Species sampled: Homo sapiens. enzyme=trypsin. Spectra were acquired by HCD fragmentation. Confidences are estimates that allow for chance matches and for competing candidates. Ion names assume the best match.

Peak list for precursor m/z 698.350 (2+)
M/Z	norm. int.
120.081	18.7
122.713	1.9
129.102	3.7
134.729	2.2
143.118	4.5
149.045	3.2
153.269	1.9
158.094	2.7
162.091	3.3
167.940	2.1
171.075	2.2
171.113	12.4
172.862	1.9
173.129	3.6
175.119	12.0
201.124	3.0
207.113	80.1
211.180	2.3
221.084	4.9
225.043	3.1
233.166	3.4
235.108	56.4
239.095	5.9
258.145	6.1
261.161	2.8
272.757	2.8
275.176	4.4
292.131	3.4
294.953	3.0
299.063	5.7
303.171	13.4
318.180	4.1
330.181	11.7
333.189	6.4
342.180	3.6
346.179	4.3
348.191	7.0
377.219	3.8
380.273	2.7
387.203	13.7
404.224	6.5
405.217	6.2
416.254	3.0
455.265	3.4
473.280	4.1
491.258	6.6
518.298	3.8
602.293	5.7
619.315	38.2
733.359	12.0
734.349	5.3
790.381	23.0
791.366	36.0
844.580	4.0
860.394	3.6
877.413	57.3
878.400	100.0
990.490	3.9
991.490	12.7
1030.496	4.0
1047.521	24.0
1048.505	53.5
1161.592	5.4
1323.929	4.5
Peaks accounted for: 175.119 is y1 +R, 333.189 is y3 +GT, 404.224 is y4 +A, 491.258 is y5 +S, 619.315 is y6 +Q, 734.349 is y7 +N[Deamidated], 791.366 is y8 +G, 878.400 is y9 +S, 991.490 is y10 +L, 1048.505 is y11 +G, 1161.592 is y12 +L, 235.108 is b2 +SF, 348.191 is b3 +L, 405.217 is b4 +G, 518.298 is b5 +L, 158.094 is y1-NH3, 602.293 is y6-NH3, 860.394 is y9-H2O, 1030.496 is y11-H2O, 330.181 is b3-H2O, 387.203 is b4-H2O, 207.113 is a2, 377.219 is a4, 143.118 is internal LG-CO, 171.113 is internal LG, 173.129 is internal LS-CO, 201.124 is internal LS, 233.166 is internal FL-CO, 258.145 is internal GLS, 261.161 is internal FL, 318.180 is internal FLG, 120.081 is Imm-F
Top candidate: SFLGLSGN[Deamidated]QSAGTR, 0.90
Explained intensity: 71%
Bonds covered: 11 of 13
Organism: Homo sapiens
Residues whose order the peaks leave open: S1-F2, G12-T13